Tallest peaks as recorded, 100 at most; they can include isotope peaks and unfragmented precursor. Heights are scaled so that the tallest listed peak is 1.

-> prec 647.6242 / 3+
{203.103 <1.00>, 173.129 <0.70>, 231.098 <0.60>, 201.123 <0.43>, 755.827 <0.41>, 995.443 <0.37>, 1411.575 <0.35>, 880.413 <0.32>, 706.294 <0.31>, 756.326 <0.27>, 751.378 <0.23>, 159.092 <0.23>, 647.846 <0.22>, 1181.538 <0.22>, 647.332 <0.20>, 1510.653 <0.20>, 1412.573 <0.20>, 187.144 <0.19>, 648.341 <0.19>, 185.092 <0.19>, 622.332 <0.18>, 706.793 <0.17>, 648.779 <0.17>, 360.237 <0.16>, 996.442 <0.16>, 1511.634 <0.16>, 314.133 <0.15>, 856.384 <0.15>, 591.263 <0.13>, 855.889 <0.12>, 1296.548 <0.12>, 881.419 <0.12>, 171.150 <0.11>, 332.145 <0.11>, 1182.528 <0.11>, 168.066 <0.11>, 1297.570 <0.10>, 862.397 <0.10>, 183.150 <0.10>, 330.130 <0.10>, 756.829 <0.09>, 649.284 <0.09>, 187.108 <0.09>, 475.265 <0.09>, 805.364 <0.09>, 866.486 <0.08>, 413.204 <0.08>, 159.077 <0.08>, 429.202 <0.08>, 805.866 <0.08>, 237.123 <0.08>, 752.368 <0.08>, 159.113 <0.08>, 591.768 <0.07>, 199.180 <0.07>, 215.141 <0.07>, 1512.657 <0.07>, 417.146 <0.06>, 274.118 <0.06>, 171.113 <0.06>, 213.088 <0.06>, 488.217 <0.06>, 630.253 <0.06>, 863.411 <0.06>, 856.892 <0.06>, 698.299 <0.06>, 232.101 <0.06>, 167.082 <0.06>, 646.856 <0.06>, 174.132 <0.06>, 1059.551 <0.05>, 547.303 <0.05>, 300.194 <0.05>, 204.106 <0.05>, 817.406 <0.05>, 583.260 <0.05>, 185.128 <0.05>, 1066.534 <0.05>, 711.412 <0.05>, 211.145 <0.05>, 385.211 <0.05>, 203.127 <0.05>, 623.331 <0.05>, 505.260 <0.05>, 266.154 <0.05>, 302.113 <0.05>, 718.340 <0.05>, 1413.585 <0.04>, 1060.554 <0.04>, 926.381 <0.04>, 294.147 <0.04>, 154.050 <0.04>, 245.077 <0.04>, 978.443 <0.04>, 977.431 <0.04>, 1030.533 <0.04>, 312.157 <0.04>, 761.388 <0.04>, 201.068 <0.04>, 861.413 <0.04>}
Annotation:
m/z 360.237: y3
m/z 475.265: y4
m/z 622.332: y5
m/z 751.378: y6
m/z 880.413: y7
m/z 995.443: y8
m/z 1181.538: y9
m/z 591.263: y9++
m/z 1296.548: y10
m/z 1411.575: y11
m/z 706.294: y11++
m/z 1510.653: y12
m/z 755.827: y12++
m/z 805.364: y13++
m/z 855.889: y14++
m/z 231.098: b2
m/z 332.145: b3
m/z 187.108: y2-NH3
m/z 862.397: y7-H2O
m/z 977.431: y8-H2O
m/z 213.088: b2-H2O
m/z 314.133: b3-H2O
m/z 413.204: b4-H2O
m/z 203.103: a2
m/z 173.129: int(TV-CO)
m/z 201.123: int(TV)
m/z 245.077: int(DE)
m/z 274.118: int(DW-CO)
m/z 300.194: int(TVV)
m/z 302.113: int(DW)
m/z 330.130: int(VDD)
m/z 429.202: int(VVDD)
m/z 159.092: imm. W
m/z 174.132: int(TV-CO) iso1
m/z 204.106: a2 iso1
m/z 232.101: b2 iso1
m/z 591.768: y9++ iso1
m/z 623.331: y5 iso1
m/z 706.793: y11++ iso1
m/z 756.326: y12++ iso1
m/z 756.829: y12++ iso2
m/z 805.866: y13++ iso1
m/z 856.384: y14++ iso1
m/z 856.892: y14++ iso2
m/z 881.419: y7 iso1
m/z 978.443: y8-H2O iso1
m/z 996.442: y8 iso1
m/z 1412.573: y11 iso1
m/z 1413.585: y11 iso2
Call: TETVVDDWDEEFDRGK
Probability correct: 99%
Competing matches: none in contention
Modified residues: none
Backbone bonds with an ion: 12 of 15
Protein's organism: Homo sapiens
Measured neutral mass: 1939.851 Da
Residues the ladder does not order: T1-E2, R14-K16

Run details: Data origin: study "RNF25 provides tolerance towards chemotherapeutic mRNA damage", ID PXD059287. Taxonomy: Homo sapiens. The sample: strain: HAP1; material: cells; dose: 5 µM; time: 4 hours; extract: diGly (ubiquitin remnant) peptide enrichment. The protein sample was treated with trypsin for digestion. Fragmentation was carried out by HCD, with Q Exactive Plus as the instrument.